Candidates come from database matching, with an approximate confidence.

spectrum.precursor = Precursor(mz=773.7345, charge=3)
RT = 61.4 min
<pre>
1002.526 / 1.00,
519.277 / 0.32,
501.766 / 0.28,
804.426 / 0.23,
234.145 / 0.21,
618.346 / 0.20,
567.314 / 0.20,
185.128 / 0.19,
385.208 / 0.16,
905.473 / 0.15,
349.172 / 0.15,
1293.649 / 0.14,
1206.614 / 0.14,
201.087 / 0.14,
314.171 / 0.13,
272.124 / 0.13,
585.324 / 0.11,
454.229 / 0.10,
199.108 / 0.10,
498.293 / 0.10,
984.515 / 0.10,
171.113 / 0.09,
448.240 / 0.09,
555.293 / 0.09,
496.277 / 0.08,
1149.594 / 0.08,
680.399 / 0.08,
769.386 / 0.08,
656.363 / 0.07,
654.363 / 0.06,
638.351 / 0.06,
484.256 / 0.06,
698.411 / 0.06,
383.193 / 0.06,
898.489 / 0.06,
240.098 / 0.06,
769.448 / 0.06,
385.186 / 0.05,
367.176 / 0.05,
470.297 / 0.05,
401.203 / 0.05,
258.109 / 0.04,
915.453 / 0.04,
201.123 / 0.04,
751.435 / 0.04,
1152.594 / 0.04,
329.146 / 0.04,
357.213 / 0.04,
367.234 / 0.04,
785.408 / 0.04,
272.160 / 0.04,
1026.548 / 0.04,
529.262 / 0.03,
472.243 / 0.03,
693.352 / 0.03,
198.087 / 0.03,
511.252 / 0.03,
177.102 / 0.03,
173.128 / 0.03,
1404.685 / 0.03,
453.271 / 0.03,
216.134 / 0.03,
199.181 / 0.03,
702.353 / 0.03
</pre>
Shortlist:
  IAEALSLAEQSGFPTWVAVDSK (prob. 99%)
Modifications: none | Chemical formula: C105H163N25O34 | Theoretical neutral mass: 2318.1794 Da | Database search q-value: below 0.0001 | Measured neutral mass: 2318.182 Da
Assigned peaks:
- 171.113: internal VA
- 173.128: internal LS-CO
- 185.128: b2
- 199.108: internal PT
- 201.087: internal AE
- 201.123: internal LS
- 216.134: y2-H2O
- 234.145: y2
- 240.098: internal EQ-H2O
- 258.109: internal EQ
- 272.124: internal AEA
- 272.160: internal ALS
- 314.171: b3
- 329.146: internal AEQ
- 349.172: y3
- 357.213: a4
- 367.176: internal PTW-H2O
- 385.186: internal PTW
- 385.208: b4
- 401.203: internal EALS
- 448.240: y4
- 470.297: a5
- 484.256: internal PTWV
- 498.293: b5
- 501.766: y9++
- 519.277: y5
- 555.293: internal PTWVA
- 567.314: b6-H2O
- 585.324: b6
- 618.346: y6
- 654.363: internal PTWVAV
- 680.399: b7-H2O
- 698.411: b7
- 702.353: y13-H2O++
- 751.435: b8-H2O
- 769.448: b8
- 804.426: y7
- 898.489: b9
- 905.473: y8
- 984.515: y9-H2O
- 1002.526: y9
- 1026.548: b10
- 1149.594: y10
- 1152.594: b12-H2O
- 1206.614: y11
- 1293.649: y12
- 1404.685: y13-NH3

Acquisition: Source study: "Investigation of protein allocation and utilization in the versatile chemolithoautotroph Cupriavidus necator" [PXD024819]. Derived from Cupriavidus necator H16. Conditions of this sample: strain: H16 (DSM 428); genome: GCA_000009285.2; material: whole cells; setting: chemostat steady state; medium: minimal medium, ammonium limitation (fructose carbon source); dilution rate: 0.25 per hour. Protease used: trypsin. Instrument: Q Exactive HF; fragmentation: HCD.